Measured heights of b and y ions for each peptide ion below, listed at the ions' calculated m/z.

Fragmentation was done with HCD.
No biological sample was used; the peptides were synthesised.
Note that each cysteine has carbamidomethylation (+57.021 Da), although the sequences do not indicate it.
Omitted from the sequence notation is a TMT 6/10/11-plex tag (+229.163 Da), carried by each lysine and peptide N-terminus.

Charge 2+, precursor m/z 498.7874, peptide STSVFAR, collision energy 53
175.1190; 100% [y1]
505.2820; 71% [b3]
418.2499; 35% [b2]
317.2022; 18% [b1]
604.3503; 15% [b4]
393.2245; 7% [y3]
246.1561; 6% [y2]
579.3250; 6% [y5]
492.2929; 5% [y4]

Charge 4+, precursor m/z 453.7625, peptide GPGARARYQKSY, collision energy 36
441.2659; 100% [b3]
287.1917; 96% [b1]
529.8065; 90% [b8²⁺]
572.8193; 61% [y7²⁺]
182.0812; 52% [y1]
269.1132; 49% [y2]
537.3007; 46% [y6²⁺]
509.2861; 34% [y11³⁺]
512.3030; 31% [b4]
626.3711; 30% [y3]
593.8358; 25% [b9²⁺]
334.7057; 22% [b5²⁺]
299.1856; 21% [b7³⁺]
457.9280; 10% [y9³⁺]
370.2242; 7% [b6²⁺]
714.8991; 7% [y10²⁺]
434.2490; 6% [y8³⁺]

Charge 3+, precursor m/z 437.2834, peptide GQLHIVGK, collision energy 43
415.2502; 100% [b2]
528.3343; 70% [b3]
433.2972; 41% [y2]
532.3656; 41% [y3]
376.2757; 23% [y1]
287.1917; 13% [b1]
333.2003; 10% [b4²⁺]
645.4497; 8% [y4]
665.3932; 7% [b4]

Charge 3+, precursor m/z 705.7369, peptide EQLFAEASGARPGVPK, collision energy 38
473.3285; 100% [y2]
726.4711; 53% [y5]
584.8536; 50% [y10²⁺]
487.2714; 42% [b2]
600.3555; 38% [b3]
359.2128; 34% [b1]
747.4238; 33% [b4]
947.5035; 31% [b6]
695.3698; 26% [b11²⁺]
758.4277; 23% [y13²⁺]
818.4610; 23% [b5]
878.9990; 17% [y15²⁺]
814.9697; 16% [y14²⁺]
684.8935; 13% [y12²⁺]
376.2757; 12% [y1]
1018.5406; 9% [b7]
870.4675; 7% [b15²⁺]
629.4184; 6% [y4]
649.3749; 6% [y11²⁺]
1168.7000; 6% [y10]
1368.7797; 6% [y12]
549.3351; 5% [y9²⁺]
1097.6628; 5% [y9]
1105.5728; 5% [b8]
1233.6312; 5% [b10]
1297.7426; 5% [y11]
1515.8481; 5% [y13]
505.8191; 4% [y8²⁺]
821.9412; 4% [b14²⁺]
237.1679; 3% [y2²⁺]
363.7392; 3% [y5²⁺]
441.7898; 3% [y6²⁺]
1162.5941; 2% [b9]